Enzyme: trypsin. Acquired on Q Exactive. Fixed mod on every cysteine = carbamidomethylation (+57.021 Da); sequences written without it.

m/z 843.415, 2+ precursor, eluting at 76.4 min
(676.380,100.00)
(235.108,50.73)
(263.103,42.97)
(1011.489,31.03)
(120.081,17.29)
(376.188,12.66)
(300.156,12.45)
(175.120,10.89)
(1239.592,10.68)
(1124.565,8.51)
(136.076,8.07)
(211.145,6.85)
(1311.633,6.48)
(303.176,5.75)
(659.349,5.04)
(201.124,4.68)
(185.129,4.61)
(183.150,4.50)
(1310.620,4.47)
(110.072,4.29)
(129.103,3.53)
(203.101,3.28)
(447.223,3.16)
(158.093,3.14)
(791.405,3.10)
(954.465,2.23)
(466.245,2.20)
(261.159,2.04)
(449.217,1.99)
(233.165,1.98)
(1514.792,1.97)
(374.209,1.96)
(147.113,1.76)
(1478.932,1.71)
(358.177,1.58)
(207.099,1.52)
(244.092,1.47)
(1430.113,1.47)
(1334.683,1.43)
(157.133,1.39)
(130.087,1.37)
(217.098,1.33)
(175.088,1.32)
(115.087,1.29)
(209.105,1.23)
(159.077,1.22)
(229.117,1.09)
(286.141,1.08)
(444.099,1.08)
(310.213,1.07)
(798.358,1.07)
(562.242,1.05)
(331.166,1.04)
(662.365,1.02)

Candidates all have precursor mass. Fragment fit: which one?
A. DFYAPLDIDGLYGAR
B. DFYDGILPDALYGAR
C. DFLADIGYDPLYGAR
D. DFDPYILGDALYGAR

Chosen: C (DFLADIGYDPLYGAR). Matches among the b and y ions: 5 for A, 4 for B, 14 for C and 4 for D.

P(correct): 99%
Identified fragments: 175.120 (y1) | 303.176 (y3) | 466.245 (y4) | 676.380 (y6) | 791.405 (y7) | 954.465 (y8) | 1011.489 (y9) | 1124.565 (y10) | 1239.592 (y11) | 1310.620 (y12) | 263.103 (b2) | 376.188 (b3) | 447.223 (b4) | 562.242 (b5) | 158.093 (y1-NH3) | 449.217 (y4-NH3) | 659.349 (y6-NH3) | 358.177 (b3-H2O) | 235.108 (a2) | 157.133 (int(LA-CO)) | 183.150 (int(PL-CO)) | 185.129 (int(LA)) | 201.124 (int(DI-CO)) | 211.145 (int(PL)) | 229.117 (int(DI)) | 233.165 (int(FL-CO)) | 261.159 (int(FL)) | 286.141 (int(DIG)) | 300.156 (int(LAD)) | 374.209 (int(PLY)) | 120.081 (F immonium) | 136.076 (Y immonium) | 1311.633 (y12 M+1)